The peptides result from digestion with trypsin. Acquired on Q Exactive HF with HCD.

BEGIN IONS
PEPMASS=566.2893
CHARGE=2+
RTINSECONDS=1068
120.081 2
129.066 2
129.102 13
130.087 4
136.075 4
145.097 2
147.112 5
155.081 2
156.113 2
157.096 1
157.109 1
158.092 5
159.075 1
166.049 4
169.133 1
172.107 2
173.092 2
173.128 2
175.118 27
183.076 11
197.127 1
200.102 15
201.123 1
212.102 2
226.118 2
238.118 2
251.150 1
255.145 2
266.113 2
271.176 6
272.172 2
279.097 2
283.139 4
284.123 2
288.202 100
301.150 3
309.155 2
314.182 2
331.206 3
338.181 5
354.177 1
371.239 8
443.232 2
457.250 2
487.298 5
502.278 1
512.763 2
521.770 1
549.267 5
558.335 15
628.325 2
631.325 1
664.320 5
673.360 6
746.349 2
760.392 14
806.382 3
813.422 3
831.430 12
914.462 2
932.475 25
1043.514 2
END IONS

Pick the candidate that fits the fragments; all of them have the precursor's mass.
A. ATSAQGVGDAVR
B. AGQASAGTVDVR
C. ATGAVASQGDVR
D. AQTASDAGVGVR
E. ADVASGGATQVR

Answer: D
b and y ions that find a matching peak: 3 for A, 2 for B, 4 for C, 10 for D and 1 for E.

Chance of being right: 99%
Explained peaks:
175.12	y1
331.21	y3
487.30	y5
558.34	y6
673.36	y7
760.39	y8
831.43	y9
932.48	y10
200.10	b2
301.15	b3
157.11	y1-H2O
158.09	y1-NH3
314.18	y3-NH3
813.42	y9-H2O
914.46	y10-H2O
1043.51	y11-NH3
521.77	y11-H2O 2+
183.08	b2-NH3
283.14	b3-H2O
284.12	b3-NH3
354.18	b4-H2O
172.11	a2
129.07	AG internal
129.10	GV-CO internal
145.10	TA-CO internal
155.08	TA-H2O internal
157.10	GV internal
159.08	AS internal
173.09	TA internal